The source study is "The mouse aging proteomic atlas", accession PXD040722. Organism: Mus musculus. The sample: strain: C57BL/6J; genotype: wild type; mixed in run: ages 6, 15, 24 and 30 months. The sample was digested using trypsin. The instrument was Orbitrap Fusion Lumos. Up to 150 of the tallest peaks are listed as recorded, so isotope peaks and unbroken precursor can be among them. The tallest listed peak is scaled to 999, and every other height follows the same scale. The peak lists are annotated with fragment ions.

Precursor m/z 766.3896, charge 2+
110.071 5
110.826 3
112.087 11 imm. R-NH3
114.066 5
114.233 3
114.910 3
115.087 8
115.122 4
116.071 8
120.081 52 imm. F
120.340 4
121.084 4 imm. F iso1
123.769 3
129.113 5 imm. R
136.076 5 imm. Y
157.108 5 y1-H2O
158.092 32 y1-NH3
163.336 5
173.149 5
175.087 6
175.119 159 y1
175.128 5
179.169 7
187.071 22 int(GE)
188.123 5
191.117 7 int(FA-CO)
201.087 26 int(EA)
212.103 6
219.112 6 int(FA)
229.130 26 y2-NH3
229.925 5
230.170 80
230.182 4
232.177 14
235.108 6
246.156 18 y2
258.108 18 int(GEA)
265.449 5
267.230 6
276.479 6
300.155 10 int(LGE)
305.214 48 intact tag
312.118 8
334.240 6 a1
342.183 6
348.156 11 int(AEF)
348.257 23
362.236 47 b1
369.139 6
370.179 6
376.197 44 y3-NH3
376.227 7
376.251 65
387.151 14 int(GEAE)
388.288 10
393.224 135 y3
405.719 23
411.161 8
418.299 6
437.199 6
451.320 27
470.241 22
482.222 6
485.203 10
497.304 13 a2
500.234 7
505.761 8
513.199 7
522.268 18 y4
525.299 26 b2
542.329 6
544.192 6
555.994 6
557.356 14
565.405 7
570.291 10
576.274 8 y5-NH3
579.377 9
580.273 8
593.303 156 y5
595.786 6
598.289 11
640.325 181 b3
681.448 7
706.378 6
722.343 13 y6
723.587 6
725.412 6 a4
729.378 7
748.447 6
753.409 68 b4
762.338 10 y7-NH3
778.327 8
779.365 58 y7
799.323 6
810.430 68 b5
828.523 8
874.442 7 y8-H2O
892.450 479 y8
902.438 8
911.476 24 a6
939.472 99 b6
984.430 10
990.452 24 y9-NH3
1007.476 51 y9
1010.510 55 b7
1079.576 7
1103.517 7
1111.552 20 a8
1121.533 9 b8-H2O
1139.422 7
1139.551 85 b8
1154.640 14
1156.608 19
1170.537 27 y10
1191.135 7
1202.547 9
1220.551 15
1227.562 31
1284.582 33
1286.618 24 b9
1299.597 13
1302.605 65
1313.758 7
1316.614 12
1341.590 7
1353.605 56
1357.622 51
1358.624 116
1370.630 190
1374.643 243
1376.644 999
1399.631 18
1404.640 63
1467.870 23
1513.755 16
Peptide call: (+304.21)-GYDLGEAEFAR
Probability correct: 99%
Modifications: a TMTpro tag on the N-terminus; Theoretical neutral mass: 1530.7639 Da; Share of listed intensity explained: 46%; Backbone bonds with an ion: 10 of 10; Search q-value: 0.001; Protein's organism: Mus musculus; Neutral mass: 1530.765 Da; Termini: one end was not made by the enzyme